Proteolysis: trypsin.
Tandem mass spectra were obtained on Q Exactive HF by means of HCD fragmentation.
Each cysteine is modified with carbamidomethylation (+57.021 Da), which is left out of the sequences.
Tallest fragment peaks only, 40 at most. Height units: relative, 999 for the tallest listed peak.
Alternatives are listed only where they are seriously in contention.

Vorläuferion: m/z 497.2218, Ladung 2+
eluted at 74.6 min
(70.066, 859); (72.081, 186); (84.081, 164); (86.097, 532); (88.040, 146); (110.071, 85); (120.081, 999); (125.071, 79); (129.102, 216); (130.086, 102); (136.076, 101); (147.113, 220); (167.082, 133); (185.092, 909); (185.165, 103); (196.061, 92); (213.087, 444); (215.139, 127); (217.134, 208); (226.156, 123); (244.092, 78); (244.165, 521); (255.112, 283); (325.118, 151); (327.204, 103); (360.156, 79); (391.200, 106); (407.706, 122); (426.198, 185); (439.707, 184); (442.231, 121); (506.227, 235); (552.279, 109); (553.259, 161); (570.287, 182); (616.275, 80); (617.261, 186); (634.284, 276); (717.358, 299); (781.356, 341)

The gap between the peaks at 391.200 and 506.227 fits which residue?
A residue mass of 115.027, that of aspartate (D), matches the observed gap of 115.027.

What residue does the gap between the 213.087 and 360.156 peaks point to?
The gap equals 147.069 and corresponds to phenylalanine (F), which has a residue mass of 147.068.

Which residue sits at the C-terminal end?
Lysine, K.

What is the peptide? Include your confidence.
DPFQDM(+15.99)PK
Confidence: 99%
Close rivals: n/a

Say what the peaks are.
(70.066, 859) imm(P); (72.081, 186) unassigned; (84.081, 164) imm(K-NH3); (86.097, 532) unassigned; (88.040, 146) a(1); (110.071, 85) unassigned; (120.081, 999) imm(F); (125.071, 79) unassigned; (129.102, 216) y(1)-H2O; (130.086, 102) y(1)-NH3; (136.076, 101) unassigned; (147.113, 220) y(1); (167.082, 133) unassigned; (185.092, 909) a(2); (185.165, 103) unassigned; (196.061, 92) unassigned; (213.087, 444) b(2); (215.139, 127) unassigned; (217.134, 208) unassigned; (226.156, 123) y(2)-H2O; (244.092, 78) internal QD; (244.165, 521) y(2); (255.112, 283) unassigned; (325.118, 151) unassigned; (327.204, 103) y(3)-CH4SO; (360.156, 79) b(3); (391.200, 106) y(3); (407.706, 122) y(7)-CH4SO^2; (426.198, 185) unassigned; (439.707, 184) y(7)^2; (442.231, 121) y(4)-CH4SO; (506.227, 235) y(4); (552.279, 109) unassigned; (553.259, 161) unassigned; (570.287, 182) y(5)-CH4SO; (616.275, 80) y(5)-H2O; (617.261, 186) y(5)-NH3; (634.284, 276) y(5); (717.358, 299) y(6)-CH4SO; (781.356, 341) y(6)

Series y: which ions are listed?
y1, y2, y3, y4, y5, y6 and y7.

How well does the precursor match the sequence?
With a calculated m/z of 497.2209, the error comes to +1.7 ppm.

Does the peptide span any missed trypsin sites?
No, none.